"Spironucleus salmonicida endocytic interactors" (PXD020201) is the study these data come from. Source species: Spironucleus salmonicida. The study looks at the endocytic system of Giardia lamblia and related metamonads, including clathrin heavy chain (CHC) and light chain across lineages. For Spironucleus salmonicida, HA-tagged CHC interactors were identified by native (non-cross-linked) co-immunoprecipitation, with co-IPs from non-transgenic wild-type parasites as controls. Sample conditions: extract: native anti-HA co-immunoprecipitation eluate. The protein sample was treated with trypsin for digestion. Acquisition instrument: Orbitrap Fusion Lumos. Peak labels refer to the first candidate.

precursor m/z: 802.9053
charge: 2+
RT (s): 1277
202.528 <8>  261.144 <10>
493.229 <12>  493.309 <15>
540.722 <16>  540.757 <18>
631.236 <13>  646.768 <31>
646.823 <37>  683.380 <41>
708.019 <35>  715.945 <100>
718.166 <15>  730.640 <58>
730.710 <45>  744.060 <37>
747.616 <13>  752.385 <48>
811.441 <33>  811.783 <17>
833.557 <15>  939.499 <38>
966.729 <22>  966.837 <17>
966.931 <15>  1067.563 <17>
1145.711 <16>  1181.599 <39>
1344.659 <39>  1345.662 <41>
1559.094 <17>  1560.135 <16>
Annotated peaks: 261.144 -> y2 +LE, 683.380 -> b6, 811.441 -> b7 +Q, 939.499 -> b8 +Q, 1067.563 -> b9 +Q, 1181.599 -> b11 +GG, 1344.659 -> b12 +Y, 1345.662 -> b12 13C
Shortlist:
  RAQEVVQQQGGYLE: 0.90
Modified residues: none
Elemental formula: C68H109N21O24
Calculated monoisotopic mass: 1603.7954 Da
Intensity explained: 29%
Backbone bonds with an ion: 6 of 13
Source protein: RuvB-like helicase (SS50377_10290, V6LXT6)
Residues: 427-440
Taxon: Spironucleus salmonicida
Observed mass: 1603.796 Da